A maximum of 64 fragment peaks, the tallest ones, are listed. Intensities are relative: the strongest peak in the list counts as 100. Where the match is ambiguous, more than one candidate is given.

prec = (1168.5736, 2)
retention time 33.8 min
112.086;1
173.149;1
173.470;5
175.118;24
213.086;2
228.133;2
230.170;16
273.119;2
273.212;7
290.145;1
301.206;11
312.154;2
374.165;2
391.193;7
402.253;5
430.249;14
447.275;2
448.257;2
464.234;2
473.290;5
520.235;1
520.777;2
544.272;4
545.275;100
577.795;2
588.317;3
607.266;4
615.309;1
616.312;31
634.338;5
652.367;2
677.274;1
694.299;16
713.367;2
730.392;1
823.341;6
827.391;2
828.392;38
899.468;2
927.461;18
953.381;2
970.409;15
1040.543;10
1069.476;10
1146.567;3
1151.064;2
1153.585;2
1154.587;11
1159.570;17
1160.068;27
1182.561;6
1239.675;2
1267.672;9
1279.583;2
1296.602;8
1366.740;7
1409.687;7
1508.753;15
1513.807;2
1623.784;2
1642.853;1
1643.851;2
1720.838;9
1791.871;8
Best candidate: (tmt)-AEDAPDVLNLVFESSETDR
Estimated probability: 0.99
Also possible: none
Molecular formula: C97[13C]4H159N24[15N]O38
Monoisotopic mass: 2335.1382 Da
Share of listed intensity explained: 92%
Bond coverage: 18 of 18
Protein: Proliferating cell nuclear antigen (CTHT_0061010, G0SF70)
Location: 92-110
Protein's organism: Chaetomium thermophilum
Residues whose order the peaks leave open: none
Ion assignments: 545.275 -> b3, 828.392 -> b6, 616.312 -> b4, 1160.068 -> prec-NH3++, 175.118 -> y1, 927.461 -> b7, 1159.570 -> prec-H2O++, 694.299 -> y6, 230.170 -> whole tag, 1508.753 -> y13, 970.409 -> y8, 430.249 -> b2, 301.206 -> b1, 1154.587 -> b9, 1069.476 -> y9, 1040.543 -> b8, 1267.672 -> b10, 1720.838 -> y15, 1296.602 -> y11, 1791.871 -> y16, 1409.687 -> y12, 1366.740 -> b11, 273.212 -> a1, 391.193 -> y3, 823.341 -> y7, 1182.561 -> y10, 402.253 -> a2, 607.266 -> y5, 588.317 -> a4, 1513.807 -> b12, 374.165 -> y3-NH3, 953.381 -> y8-NH3, 1623.784 -> y14, 213.086 -> internal PD, 228.133 -> internal LN, 312.154 -> internal PDV, 1239.675 -> a10, 273.119 -> y2-NH3, 1643.851 -> b13 iso1, 652.367 -> internal PDVLNL, 899.468 -> a7, 713.367 -> b5, 1279.583 -> y11-NH3, 677.274 -> y6-NH3, 290.145 -> y2, 112.086 -> immonium R-NH3, 1642.853 -> b13, 520.235 -> y4

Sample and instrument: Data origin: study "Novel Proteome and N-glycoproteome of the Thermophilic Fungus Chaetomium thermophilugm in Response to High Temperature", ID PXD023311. This sample is of Thermochaetoides thermophila origin. Conditions of this sample: strain: CGMCC 3.17990; material: mycelium; medium: CCM medium; time: 3 days growth; temperature: 30, 50 and 55 °C mixed in one TMT set; fraction: 3. The sample was digested using trypsin. Fragmentation: HCD; instrument: Q Exactive Plus.